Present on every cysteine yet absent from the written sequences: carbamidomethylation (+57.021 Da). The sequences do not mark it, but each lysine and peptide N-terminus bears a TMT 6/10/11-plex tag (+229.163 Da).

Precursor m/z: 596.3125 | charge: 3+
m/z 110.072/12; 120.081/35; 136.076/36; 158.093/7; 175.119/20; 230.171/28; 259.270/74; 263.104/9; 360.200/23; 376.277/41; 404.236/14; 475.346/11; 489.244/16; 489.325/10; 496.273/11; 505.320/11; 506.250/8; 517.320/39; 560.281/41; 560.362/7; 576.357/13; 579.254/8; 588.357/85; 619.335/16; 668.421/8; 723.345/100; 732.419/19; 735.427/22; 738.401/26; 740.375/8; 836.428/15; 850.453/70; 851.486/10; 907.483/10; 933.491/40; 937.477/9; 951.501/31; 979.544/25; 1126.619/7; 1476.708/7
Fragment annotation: 175.119 = y1 +R | 360.200 = y3 +GQ | 489.244 = y4 +E | 560.281 = y5 +A | 723.345 = y6 +Y | 836.428 = y7 +I | 937.477 = y8 +T | 404.236 = b2 +SS | 517.320 = b3 +L | 588.357 = b4 +A | 735.427 = b5 +F | 850.453 = b6 +D | 951.501 = b7 +T | 158.093 = y1-NH3 | 933.491 = b7-H2O | 489.325 = a3 | 560.362 = a4 | 263.104 = int FD | 120.081 = immonium F | 136.076 = immonium Y | 230.171 = cleaved tag
Putative peptide: SSLAFDTIYAEGQR [near certain, 99%]
Modifications: only the fixed ones | Theoretical neutral mass: 1785.9100 Da | Precursor error: +3.2 ppm | Intensity explained: 67% | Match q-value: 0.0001

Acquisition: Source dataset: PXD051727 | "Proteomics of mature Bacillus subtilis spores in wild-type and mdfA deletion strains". This sample is of Bacillus subtilis PY79 origin. Sample details: strain: PY79; material: mature spores; extract: high pH reversed-phase peptide fraction; fraction: 3. Cleaved with trypsin. MS used: Orbitrap Fusion.